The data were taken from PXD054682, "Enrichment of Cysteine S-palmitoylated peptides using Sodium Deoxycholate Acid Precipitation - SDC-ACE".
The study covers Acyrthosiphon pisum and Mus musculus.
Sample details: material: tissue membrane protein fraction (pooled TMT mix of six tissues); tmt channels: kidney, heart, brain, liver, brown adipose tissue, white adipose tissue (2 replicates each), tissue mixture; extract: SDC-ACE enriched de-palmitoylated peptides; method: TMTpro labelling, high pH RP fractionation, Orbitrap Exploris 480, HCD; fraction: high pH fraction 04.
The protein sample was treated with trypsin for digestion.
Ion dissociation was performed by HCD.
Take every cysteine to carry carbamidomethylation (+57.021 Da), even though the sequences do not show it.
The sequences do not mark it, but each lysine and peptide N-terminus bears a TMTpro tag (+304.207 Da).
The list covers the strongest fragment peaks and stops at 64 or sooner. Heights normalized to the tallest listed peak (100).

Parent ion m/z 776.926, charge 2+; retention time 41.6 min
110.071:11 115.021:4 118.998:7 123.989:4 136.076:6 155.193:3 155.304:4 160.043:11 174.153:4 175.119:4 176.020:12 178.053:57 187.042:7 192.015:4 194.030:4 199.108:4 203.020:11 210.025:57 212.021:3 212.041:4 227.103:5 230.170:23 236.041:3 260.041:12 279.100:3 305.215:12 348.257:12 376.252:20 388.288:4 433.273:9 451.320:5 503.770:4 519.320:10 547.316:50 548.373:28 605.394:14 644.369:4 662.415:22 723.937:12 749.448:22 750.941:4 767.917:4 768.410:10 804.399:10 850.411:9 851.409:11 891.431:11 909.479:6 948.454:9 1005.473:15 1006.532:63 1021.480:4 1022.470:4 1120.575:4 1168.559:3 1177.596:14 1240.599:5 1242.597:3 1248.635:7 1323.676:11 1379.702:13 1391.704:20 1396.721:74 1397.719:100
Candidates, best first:
1) AGNPCSGGPK 99%
Modifications: only the fixed ones
Chemical formula: C53[13C]14H111N15[15N]4O20S
Theoretical neutral mass: 1551.8325 Da
Source protein: Junctophilin-3 (Jph3, Q9ET77)
Protein positions: 590-599
Peak labels: 1006.532 (y7) | 547.316 (b3) | 548.373 (y2) | 662.415 (y4) | 749.448 (y5) | 376.252 (b1) | 1005.473 (b8) | 1177.596 (y9) | 605.394 (y3) | 348.257 (a1) | 305.215 (tag ion) | 891.431 (b6) | 804.399 (b5) | 768.410 (parent-NH3²⁺) | 519.320 (a3) | 433.273 (b2) | 948.454 (b7) | 909.479 (y6) | 451.320 (y1) | 644.369 (b4) | 1120.575 (y8) | 767.917 (parent-H2O²⁺) | 503.770 (y7²⁺)